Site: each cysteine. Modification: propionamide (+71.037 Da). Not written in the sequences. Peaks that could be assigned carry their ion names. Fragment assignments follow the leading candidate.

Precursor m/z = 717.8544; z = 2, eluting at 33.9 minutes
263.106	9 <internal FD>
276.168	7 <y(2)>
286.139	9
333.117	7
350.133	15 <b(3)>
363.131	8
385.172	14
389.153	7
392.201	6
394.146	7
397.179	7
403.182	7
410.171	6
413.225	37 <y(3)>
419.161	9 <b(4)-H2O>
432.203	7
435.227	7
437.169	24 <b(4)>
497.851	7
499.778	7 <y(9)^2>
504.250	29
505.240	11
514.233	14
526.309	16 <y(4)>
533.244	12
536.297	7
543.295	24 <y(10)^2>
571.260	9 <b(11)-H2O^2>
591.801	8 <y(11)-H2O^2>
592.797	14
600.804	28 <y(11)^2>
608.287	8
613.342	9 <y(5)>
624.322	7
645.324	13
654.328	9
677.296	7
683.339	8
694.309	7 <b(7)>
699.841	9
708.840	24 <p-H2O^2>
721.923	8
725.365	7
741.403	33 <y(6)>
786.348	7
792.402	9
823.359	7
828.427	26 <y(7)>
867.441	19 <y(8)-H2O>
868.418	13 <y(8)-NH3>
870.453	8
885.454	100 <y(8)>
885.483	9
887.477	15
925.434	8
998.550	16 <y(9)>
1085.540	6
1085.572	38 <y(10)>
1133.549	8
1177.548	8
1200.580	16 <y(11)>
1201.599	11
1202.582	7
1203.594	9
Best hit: SFDSLGSQSLHTR
Certainty: 0.99
Matched intensity: 57%
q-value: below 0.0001
Order taken from the database: S1-F2, T12-R13

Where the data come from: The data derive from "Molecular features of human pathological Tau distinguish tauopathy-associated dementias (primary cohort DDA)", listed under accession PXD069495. The origin of the sample is Homo sapiens. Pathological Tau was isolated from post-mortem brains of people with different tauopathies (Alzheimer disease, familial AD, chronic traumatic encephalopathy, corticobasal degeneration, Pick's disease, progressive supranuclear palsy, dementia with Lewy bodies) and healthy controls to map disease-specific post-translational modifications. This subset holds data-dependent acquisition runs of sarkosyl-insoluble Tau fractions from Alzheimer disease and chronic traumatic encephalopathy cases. The sample: material: cerebral cortex; clinical group: chronic traumatic encephalopathy; extract: sarkosyl-insoluble fraction. Protease used: trypsin. The measurements were made on timsTOF Pro.